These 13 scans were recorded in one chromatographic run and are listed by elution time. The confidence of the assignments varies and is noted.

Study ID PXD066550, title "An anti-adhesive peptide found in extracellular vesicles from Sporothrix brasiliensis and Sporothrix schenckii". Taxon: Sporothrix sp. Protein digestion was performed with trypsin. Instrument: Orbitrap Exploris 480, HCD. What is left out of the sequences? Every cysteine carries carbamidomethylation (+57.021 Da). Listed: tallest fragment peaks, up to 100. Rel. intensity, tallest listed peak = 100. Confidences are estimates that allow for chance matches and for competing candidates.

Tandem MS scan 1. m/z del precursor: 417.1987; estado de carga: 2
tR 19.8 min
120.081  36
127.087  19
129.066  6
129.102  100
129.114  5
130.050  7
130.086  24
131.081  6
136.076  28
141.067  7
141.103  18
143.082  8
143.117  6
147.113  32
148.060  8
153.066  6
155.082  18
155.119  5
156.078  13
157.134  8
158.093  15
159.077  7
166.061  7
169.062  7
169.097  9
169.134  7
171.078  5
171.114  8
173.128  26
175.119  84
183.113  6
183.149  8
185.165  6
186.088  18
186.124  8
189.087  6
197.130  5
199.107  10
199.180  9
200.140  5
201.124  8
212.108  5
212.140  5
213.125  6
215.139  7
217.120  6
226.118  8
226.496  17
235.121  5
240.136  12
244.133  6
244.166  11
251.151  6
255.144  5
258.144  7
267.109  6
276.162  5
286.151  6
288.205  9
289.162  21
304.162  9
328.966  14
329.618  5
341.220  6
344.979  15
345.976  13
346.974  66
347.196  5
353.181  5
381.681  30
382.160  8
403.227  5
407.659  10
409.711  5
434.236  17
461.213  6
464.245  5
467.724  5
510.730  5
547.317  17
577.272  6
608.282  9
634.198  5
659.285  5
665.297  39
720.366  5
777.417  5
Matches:
1. APGFGDNR - medium, 80%
Fragment annotation: imm. F at 120.08, imm. R at 129.11, a2 at 141.10, y1-NH3 at 158.09, b2 at 169.10, y1 at 175.12, b3 at 226.12, y2 at 289.16, y7 2+ at 381.68, y4 at 461.21, y5 at 608.28, b7 at 659.29, y6 at 665.30

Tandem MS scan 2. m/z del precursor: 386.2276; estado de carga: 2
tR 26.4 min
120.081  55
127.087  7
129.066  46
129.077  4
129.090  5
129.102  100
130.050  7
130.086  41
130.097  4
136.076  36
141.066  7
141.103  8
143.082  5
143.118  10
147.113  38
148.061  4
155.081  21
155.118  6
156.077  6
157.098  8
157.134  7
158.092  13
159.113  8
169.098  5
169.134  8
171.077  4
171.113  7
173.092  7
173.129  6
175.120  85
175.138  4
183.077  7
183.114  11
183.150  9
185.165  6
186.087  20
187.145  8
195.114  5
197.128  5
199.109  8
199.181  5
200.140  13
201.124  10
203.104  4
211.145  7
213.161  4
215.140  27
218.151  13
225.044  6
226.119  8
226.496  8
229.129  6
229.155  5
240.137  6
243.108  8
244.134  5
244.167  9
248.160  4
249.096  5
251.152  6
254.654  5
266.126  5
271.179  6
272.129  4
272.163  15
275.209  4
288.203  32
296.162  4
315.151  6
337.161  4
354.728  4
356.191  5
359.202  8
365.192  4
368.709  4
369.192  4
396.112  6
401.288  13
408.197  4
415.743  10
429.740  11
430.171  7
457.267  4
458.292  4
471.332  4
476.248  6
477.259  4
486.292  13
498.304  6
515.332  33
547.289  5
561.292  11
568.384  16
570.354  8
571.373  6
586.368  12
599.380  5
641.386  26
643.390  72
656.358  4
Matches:
1. GAGANILR - fairly high, 90%
Fragment annotation: b2 at 129.07, a3 at 158.09, y1 at 175.12, b3 at 186.09, internal GAN at 243.11, y2-NH3 at 271.18, y2 at 288.20, internal GANI at 356.19, y3 at 401.29, y4-NH3 at 498.30, y4 at 515.33, y5 at 586.37, y6 at 643.39

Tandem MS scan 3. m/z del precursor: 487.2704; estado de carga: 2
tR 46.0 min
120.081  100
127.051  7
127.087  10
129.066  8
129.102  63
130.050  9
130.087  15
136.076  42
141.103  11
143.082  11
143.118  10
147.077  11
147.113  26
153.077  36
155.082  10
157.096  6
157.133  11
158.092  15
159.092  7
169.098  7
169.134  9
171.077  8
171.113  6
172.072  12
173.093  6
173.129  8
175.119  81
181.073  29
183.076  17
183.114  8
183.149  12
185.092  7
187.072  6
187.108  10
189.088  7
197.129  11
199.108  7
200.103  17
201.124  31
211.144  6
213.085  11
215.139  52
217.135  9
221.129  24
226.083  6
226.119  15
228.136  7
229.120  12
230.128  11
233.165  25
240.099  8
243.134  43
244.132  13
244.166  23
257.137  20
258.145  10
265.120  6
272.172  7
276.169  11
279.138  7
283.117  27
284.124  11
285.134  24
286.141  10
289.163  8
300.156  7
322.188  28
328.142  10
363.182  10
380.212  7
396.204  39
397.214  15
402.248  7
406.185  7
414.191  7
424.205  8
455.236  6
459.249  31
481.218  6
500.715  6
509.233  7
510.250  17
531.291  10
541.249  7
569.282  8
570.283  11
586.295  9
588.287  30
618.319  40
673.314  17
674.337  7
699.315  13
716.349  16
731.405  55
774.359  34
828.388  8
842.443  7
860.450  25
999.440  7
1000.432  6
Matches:
1. IEISELNR - high, 98%
Fragment annotation: y1-NH3 at 158.09, y1 at 175.12, a2 at 215.14, b2 at 243.13, y2 at 289.16, y3 at 402.25, y4 at 531.29, y5 at 618.32, y6 at 731.41, y7-H2O at 842.44, y7 at 860.45

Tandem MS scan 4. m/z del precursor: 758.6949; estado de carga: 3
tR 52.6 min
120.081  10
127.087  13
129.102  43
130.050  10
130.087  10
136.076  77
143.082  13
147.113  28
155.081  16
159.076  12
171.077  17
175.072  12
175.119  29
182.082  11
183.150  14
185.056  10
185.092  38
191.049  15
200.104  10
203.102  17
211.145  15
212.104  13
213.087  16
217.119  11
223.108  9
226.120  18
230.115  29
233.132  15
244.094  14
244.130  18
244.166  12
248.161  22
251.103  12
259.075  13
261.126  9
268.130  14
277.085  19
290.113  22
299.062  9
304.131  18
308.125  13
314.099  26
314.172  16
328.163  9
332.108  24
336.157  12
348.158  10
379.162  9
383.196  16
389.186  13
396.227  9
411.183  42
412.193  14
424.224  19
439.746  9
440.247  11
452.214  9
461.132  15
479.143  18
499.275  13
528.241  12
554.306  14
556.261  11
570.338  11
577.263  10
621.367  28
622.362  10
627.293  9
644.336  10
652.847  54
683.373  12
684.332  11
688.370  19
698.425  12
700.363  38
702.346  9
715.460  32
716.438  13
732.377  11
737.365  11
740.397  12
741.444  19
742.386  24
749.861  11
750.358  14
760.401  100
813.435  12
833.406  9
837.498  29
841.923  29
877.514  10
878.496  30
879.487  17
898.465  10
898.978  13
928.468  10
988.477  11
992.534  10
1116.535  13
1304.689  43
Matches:
1. DSEM[Oxidation]LGSYAPNTDKQPLYTK - high, 99%
Fragment annotation: y1-H2O at 129.10, y1-NH3 at 130.09, imm. Y at 136.08, y1 at 147.11, a2 at 175.07, b2-H2O at 185.06, y2 at 248.16, internal GSY-H2O at 290.11, internal GSY at 308.13, b3-H2O at 314.10, b3 at 332.11, internal GSYA at 379.16, b4-H2O at 461.13, b4 at 479.14, y5 at 621.37, y11-NH3 2+ at 644.34, y11 2+ at 652.85, internal PNTDKQ at 684.33, y12 2+ at 688.37, y15-NH3 2+ at 833.41, y15 2+ at 841.92, y7 at 877.51, y16 2+ at 898.47, y8 at 992.53, y11 at 1304.69

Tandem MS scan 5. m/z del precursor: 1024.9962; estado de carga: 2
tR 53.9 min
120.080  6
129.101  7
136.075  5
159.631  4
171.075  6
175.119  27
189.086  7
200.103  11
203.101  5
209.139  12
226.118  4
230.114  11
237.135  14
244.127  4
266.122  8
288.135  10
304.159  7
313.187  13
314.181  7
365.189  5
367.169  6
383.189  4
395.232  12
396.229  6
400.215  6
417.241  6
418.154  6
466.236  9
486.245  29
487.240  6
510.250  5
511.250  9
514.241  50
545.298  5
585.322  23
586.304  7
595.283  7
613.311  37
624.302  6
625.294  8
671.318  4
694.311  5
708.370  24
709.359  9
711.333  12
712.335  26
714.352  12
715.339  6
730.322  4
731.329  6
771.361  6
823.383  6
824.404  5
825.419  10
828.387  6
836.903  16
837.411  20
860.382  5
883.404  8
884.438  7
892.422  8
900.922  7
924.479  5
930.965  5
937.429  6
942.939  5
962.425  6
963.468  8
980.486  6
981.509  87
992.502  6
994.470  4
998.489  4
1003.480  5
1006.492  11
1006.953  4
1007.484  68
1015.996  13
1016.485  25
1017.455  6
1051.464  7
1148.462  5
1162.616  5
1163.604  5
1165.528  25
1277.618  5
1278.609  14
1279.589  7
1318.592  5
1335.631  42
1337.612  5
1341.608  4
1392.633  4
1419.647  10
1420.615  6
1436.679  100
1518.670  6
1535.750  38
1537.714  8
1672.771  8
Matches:
1. FTGAHVTGLNNNDYQIER - high, 99%
Fragment annotation: imm. F at 120.08, imm. Y at 136.08, y1 at 175.12, internal HV-CO at 209.14, internal TGA at 230.11, internal HV at 237.14, internal GAH at 266.12, b3-H2O at 288.14, y2 at 304.16, internal GAHV at 365.19, internal TGAH at 367.17, y3-NH3 at 400.22, y3 at 417.24, a5 at 486.25, b5 at 514.24, y4 at 545.30, b6 at 613.31, b13 2+ at 671.32, y5 at 708.37, b7 at 714.35, y6 at 823.38, y14-NH3 2+ at 828.39, y14 2+ at 836.90, y14 2+ M+1 at 837.41, y16-NH3 2+ at 892.42, y16 2+ at 900.92, y7 at 937.43, y17-NH3 2+ at 942.94, b10-H2O at 980.49, b10 at 998.49, precursor-H2O 2+ at 1016.00, precursor-NH3 2+ at 1016.49, y8 at 1051.46, y9 at 1165.53, y10 at 1278.61, y11-NH3 at 1318.59, y11 at 1335.63, b13 at 1341.61, y12-NH3 at 1419.65, y12 at 1436.68, y13 at 1535.75, y14 at 1672.77

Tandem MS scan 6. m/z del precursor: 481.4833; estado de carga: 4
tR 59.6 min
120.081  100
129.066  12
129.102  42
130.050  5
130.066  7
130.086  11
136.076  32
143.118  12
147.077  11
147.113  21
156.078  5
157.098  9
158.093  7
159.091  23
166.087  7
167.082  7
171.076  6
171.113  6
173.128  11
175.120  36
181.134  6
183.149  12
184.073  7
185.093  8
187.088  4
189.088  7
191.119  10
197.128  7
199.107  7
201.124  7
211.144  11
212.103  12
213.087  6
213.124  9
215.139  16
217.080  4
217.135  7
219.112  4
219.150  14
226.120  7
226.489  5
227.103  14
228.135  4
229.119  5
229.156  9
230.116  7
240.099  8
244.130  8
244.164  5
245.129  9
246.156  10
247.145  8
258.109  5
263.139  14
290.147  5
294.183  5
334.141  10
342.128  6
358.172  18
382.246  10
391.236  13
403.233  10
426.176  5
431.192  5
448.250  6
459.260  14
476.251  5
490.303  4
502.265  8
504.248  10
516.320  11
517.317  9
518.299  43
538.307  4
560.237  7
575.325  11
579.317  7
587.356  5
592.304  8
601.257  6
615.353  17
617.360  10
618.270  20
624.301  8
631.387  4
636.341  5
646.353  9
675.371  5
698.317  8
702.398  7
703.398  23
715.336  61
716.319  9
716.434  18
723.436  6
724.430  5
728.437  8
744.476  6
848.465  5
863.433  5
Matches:
1. FADPEVQADM[Oxidation]KHFPFK - fairly high, 95%
Fragment annotation: imm. F at 120.08, y1-H2O at 129.10, y1-NH3 at 130.09, y1 at 147.11, a2 at 191.12, b2 at 219.11, y2 at 294.18, b3 at 334.14, y3 at 391.24, b4 at 431.19, y4 at 538.31, b5 at 560.24, y10-NH3 2+ at 624.30, y5 at 675.37

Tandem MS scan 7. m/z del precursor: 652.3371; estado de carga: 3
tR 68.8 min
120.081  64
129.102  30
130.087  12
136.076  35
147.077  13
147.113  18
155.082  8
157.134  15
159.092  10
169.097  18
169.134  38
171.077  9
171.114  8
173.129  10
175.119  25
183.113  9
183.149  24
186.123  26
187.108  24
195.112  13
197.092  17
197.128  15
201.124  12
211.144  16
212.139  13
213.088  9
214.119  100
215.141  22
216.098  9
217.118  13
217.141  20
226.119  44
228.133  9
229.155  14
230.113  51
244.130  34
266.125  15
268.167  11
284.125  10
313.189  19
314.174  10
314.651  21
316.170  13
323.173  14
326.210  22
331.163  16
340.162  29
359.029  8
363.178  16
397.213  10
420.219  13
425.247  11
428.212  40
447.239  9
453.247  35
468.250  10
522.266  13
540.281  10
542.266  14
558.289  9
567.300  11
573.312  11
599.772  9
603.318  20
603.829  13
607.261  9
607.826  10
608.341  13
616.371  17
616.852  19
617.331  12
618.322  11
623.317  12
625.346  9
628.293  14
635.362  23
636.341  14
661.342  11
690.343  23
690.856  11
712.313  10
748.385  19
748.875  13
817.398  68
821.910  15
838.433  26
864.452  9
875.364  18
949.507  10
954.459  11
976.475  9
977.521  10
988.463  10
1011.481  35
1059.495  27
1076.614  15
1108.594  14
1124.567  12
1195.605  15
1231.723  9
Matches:
1. VNVFGGSVAIGHPLGCSGAR - high, 99%
Fragment annotation: imm. F at 120.08, y1 at 175.12, a2 at 186.12, b2-NH3 at 197.09, b2 at 214.12, internal SGA at 216.10, internal GSV-H2O at 226.12, internal GSV at 244.13, internal PLG at 268.17, b3 at 313.19, y6 at 607.26, b13 2+ at 618.32, y16 2+ at 748.39, y8 at 817.40, y17 2+ at 821.91, y9 at 954.46, y10 at 1011.48, y11 at 1124.57, y12 at 1195.61

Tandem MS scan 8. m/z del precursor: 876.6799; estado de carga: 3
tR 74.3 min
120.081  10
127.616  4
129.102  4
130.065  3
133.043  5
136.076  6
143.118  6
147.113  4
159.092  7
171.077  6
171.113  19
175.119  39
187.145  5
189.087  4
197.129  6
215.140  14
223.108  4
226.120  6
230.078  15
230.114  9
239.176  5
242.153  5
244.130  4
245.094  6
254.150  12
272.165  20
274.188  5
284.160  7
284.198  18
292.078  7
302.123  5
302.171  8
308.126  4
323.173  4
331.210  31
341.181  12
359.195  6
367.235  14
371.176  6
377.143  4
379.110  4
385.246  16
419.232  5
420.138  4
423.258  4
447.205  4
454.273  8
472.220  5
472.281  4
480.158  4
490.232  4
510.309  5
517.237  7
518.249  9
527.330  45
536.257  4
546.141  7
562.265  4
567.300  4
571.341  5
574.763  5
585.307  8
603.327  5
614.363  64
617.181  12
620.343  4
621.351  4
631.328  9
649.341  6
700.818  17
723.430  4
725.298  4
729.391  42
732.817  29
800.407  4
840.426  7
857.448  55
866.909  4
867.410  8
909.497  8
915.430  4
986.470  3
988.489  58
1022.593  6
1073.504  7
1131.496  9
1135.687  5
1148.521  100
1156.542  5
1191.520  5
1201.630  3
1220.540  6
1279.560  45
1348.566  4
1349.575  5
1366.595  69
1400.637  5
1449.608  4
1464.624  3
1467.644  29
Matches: no peptide assigned

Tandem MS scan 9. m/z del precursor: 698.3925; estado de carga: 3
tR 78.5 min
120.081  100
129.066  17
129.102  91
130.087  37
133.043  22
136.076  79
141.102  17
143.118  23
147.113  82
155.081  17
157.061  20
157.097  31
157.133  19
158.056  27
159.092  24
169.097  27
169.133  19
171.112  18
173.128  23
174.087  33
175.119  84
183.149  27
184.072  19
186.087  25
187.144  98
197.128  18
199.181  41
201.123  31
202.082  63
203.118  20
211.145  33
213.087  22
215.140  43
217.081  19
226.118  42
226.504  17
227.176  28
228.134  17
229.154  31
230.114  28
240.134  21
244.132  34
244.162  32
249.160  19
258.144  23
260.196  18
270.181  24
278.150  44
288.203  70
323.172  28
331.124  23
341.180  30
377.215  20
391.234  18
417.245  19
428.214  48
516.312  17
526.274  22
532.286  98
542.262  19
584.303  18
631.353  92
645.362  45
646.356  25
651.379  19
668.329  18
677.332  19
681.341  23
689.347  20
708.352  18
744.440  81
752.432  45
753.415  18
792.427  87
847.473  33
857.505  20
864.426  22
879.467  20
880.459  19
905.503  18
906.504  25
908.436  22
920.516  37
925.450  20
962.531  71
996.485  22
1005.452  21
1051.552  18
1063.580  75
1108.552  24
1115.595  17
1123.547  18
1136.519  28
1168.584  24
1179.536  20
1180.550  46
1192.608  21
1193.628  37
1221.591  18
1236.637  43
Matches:
1. VTVTHLTPAMGQILVGGATAR - fairly high, 95%
Fragment annotation: a2 at 173.13, y1 at 175.12, b2 at 201.12, b10 2+ at 526.27, y6 at 532.29, y7 at 631.35, b6 at 651.38, y8 at 744.44, b7 at 752.43, y9 at 857.51, b9 at 920.52, b10 at 1051.55, b12 at 1236.64

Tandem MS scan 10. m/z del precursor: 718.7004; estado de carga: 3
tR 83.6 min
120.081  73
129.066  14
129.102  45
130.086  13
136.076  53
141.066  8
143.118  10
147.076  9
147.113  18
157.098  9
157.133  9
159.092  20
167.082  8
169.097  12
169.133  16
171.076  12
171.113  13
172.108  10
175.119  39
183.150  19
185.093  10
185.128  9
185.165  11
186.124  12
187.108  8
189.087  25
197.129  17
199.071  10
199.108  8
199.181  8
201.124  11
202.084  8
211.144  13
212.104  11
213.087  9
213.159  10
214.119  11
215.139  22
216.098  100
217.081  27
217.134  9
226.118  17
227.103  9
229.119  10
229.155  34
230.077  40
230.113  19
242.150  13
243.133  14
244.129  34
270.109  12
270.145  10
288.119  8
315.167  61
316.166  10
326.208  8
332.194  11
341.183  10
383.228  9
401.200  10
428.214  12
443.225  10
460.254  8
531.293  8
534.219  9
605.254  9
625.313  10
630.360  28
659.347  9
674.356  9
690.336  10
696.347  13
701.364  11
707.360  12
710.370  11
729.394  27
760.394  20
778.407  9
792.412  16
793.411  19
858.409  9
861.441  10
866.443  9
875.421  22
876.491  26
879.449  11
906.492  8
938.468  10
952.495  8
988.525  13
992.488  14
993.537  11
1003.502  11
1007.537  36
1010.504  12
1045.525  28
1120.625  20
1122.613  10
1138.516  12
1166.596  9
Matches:
1. VEIDHIATMVGLDTQQVER - fairly high, 90%
Fragment annotation: y1 at 175.12, a2 at 201.12, b2 at 229.12, y4 at 531.29, y5 at 659.35, b6 at 707.36, y6 at 760.39, b7 at 778.41, y7-NH3 at 858.41, b8-H2O at 861.44, y7 at 875.42, b8 at 879.45, y8 at 988.53, b9-H2O at 992.49, b9 at 1010.50, y9 at 1045.53, b11 at 1166.60

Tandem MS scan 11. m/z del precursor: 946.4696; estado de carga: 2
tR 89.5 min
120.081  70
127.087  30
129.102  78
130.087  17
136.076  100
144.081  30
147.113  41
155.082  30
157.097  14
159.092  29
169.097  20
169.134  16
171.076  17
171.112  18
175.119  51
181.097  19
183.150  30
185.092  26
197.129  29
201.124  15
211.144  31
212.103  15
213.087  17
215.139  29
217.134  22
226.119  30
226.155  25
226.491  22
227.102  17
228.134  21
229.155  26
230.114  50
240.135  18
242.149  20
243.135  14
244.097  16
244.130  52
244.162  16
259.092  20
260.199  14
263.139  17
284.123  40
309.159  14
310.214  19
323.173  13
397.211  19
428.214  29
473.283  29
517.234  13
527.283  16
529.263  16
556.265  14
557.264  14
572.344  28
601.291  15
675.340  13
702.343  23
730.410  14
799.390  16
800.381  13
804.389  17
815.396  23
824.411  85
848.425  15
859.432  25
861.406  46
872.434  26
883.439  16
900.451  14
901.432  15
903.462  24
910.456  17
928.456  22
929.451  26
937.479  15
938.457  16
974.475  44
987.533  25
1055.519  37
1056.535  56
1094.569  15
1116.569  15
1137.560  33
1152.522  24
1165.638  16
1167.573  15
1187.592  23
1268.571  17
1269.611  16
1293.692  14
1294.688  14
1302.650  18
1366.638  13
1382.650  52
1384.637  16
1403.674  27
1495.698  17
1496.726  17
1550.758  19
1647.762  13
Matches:
1. GPELLNMYIGESEANVR - high, 98%
Fragment annotation: a2 at 127.09, imm. Y at 136.08, b2 at 155.08, y1 at 175.12, b3 at 284.12, b4 at 397.21, y6 at 675.34, y7 at 804.39, y8 at 861.41, y9 at 974.48, y10 at 1137.56, y11 at 1268.57, y12 at 1382.65, y13 at 1495.70

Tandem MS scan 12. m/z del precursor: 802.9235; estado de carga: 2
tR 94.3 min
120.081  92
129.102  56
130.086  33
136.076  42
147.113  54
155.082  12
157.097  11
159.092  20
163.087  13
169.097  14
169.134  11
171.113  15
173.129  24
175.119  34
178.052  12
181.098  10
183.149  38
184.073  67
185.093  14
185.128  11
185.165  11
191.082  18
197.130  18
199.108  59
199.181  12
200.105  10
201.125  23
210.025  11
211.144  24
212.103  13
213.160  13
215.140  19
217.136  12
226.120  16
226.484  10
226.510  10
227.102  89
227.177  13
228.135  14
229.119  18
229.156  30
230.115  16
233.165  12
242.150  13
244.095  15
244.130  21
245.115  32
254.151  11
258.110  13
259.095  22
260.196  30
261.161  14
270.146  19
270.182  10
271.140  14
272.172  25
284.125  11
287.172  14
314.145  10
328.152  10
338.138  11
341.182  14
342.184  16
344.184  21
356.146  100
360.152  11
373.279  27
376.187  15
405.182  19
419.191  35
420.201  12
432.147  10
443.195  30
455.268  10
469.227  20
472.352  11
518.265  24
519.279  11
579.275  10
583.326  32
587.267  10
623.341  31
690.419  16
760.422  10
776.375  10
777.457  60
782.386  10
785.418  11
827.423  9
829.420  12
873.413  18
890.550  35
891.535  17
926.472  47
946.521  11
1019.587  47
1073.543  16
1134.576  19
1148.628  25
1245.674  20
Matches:
1. [Gln->pyro-Glu]-QFTPEEISSMVLIK - fairly high, 90%
Fragment annotation: imm. F at 120.08, y1-H2O at 129.10, y1-NH3 at 130.09, y1 at 147.11, y2 at 260.20, internal TPE at 328.15, internal PEE at 356.15, b3 at 360.15, y3 at 373.28, internal SSMV at 405.18, internal PEEI at 469.23, y4 at 472.35, y11 2+ at 623.34, y6 at 690.42, y7-NH3 at 760.42, y7 at 777.46, y8 at 890.55, y9 at 1019.59, y10 at 1148.63, y11 at 1245.67

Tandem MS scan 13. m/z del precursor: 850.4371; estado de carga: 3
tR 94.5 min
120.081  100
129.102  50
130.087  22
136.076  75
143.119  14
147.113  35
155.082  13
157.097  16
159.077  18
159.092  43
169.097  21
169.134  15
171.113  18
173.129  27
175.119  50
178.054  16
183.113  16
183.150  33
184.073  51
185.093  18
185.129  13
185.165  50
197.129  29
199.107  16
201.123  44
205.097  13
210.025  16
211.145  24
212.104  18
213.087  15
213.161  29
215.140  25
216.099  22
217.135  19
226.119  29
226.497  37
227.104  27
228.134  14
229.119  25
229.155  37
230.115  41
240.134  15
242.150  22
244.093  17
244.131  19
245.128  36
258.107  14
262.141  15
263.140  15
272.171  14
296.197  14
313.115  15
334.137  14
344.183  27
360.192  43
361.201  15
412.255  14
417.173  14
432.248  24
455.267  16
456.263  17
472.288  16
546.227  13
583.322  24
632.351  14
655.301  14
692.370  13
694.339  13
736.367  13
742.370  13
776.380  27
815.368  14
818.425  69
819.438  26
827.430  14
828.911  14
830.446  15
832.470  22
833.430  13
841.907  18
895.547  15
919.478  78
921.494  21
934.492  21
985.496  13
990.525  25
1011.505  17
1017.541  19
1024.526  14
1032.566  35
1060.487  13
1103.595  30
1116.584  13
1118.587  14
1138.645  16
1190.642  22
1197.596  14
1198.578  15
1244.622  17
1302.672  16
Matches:
1. IVTEDAFLQVDQSAITGESLAVDK - high, 99%
Fragment annotation: imm. F at 120.08, y1-H2O at 129.10, y1-NH3 at 130.09, y1 at 147.11, a2 at 185.17, b2 at 213.16, y2-H2O at 244.13, y2 at 262.14, b3-H2O at 296.20, y3-NH3 at 344.18, y4 at 432.25, y6 at 632.35, b7 at 776.38, y8 at 818.43, y9 at 919.48, b9 at 1017.54, y10 at 1032.57, y11 at 1103.60, b10 at 1116.58, y12 at 1190.64